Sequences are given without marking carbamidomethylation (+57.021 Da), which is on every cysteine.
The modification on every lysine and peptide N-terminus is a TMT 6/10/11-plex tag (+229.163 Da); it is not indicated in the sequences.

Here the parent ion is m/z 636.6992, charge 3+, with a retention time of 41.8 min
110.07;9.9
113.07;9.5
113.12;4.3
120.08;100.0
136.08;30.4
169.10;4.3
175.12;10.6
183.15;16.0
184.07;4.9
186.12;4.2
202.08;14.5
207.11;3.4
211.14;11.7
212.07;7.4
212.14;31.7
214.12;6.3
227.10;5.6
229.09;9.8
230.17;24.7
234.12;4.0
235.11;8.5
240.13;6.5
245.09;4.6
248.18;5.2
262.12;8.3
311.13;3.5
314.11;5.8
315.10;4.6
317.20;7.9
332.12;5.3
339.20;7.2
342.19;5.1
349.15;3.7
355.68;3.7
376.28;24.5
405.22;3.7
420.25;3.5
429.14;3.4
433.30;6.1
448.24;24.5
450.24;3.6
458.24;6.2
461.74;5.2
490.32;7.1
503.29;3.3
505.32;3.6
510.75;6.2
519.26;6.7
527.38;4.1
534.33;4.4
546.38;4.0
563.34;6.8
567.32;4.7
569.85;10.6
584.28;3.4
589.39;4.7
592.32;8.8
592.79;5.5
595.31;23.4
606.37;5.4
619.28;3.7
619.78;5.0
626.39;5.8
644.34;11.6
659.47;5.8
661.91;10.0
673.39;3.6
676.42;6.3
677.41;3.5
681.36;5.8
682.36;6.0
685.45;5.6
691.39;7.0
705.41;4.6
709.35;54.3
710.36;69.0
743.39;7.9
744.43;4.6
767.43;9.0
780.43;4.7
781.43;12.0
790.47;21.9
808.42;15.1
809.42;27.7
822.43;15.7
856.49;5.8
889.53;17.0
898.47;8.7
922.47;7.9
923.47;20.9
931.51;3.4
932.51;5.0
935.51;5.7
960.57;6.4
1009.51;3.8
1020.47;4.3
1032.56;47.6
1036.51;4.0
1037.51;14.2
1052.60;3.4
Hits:
  YLGINVYLVSVGPER: 80%
Identified fragments:
136.08 immonium Y
175.12 y1
230.17 tag ion
458.24 y4
563.34 b3
644.34 y6
676.42 b4
790.47 b5
856.49 y8
889.53 b6
1052.60 b7

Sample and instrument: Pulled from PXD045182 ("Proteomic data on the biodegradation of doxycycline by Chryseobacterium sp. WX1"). Source species: Chryseobacterium sp. P567. Recorded for this sample: strain: WX1; material: cells; time: 24 h; medium: doxycycline degradation medium. Protease for the digest: trypsin. Data were collected with HCD fragmentation on Orbitrap Exploris 480.